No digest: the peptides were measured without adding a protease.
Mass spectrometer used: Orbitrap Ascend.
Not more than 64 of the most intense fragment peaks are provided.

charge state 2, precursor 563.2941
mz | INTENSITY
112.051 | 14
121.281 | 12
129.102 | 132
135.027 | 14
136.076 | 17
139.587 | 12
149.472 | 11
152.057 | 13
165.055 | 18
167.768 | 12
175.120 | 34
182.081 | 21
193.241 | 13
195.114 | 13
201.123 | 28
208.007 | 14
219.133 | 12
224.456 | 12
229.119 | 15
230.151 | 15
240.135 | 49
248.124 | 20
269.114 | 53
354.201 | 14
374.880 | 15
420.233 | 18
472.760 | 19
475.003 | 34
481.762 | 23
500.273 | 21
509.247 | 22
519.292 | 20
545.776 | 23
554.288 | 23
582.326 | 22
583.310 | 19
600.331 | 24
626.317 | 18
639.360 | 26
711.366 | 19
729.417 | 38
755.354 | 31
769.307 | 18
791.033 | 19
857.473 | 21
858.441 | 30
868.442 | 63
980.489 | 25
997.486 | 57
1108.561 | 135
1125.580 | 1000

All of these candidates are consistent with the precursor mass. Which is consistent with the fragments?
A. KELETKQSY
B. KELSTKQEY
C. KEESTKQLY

A, that is, KELETKQSY.

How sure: secure
Fragment matches: 182.081 [y1] | 269.114 [y2] | 626.317 [y5] | 755.354 [y6] | 868.442 [y7] | 997.486 [y8] | 500.273 [b4] | 729.417 [b6] | 857.473 [b7] | 472.760 [b8^2] | 240.135 [b2-H2O] | 354.201 [b3-NH3] | 583.310 [b5-H2O] | 420.233 [b7-H2O^2] | 230.151 [a2] | 554.288 [p-H2O^2] | 1125.580 [p] | 136.076 [imm Y]